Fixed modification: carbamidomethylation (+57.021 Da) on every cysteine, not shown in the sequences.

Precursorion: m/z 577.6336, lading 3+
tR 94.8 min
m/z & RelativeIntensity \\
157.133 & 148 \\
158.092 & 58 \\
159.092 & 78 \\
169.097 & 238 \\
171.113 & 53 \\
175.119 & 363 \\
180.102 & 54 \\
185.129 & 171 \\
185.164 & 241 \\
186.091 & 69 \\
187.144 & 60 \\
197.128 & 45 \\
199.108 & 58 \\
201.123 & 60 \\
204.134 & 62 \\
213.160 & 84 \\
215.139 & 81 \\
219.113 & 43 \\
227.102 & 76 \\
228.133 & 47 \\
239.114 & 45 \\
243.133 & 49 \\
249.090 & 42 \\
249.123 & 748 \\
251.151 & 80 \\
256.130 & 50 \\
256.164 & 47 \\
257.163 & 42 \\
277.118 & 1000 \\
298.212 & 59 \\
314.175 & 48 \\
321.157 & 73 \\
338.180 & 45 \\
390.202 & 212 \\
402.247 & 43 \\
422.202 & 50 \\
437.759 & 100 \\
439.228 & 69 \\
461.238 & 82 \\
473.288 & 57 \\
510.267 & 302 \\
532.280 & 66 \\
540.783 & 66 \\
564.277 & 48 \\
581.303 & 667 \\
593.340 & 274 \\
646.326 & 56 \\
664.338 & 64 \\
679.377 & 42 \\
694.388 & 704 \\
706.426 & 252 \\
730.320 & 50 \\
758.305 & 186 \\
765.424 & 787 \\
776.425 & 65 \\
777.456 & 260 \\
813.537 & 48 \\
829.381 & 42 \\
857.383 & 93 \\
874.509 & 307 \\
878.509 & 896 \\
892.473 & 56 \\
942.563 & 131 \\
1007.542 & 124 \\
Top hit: LHGDDYGVPALGYVVR - high
Mods: none
Monoisotopic mass: 1729.8788 Da
Explained intensity: 20%
Backbone bonds with an ion: 7 of 15
Organism: Cupriavidus metallidurans
Residues the ladder does not order: L1-H2, G3-G7, G12-V15
Identified fragments: 158.09: y1-NH3, 175.12: y1, 251.15: b2, 257.16: y2-NH3, 437.76: y8++, 593.34: y5, 646.33: y12-NH3++, 706.43: y6, 730.32: a7, 758.31: b7, 777.46: y7, 829.38: a8, 857.38: b8, 874.51: y8
Probable second peptide in the scan: FELALAATYR, 2+, precursor 577.81. Ions: 277.12: b2, 338.18: y2, 390.20: b3, 439.23: y3, 461.24: b4, 510.27: y4, 581.30: y5, 694.39: y6, 765.42: y7, 878.51: y8

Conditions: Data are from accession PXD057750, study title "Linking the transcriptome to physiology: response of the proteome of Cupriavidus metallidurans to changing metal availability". The sample is from Cupriavidus metallidurans CH34. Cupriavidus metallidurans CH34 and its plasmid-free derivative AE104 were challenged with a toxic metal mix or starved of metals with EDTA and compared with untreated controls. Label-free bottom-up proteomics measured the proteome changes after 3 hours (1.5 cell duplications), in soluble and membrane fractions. Experimental condition: medium: Tris-buffered mineral salt medium with sodium gluconate. The digest was prepared with trypsin. MS instrument: Orbitrap Exploris 480 | fragmentation: HCD.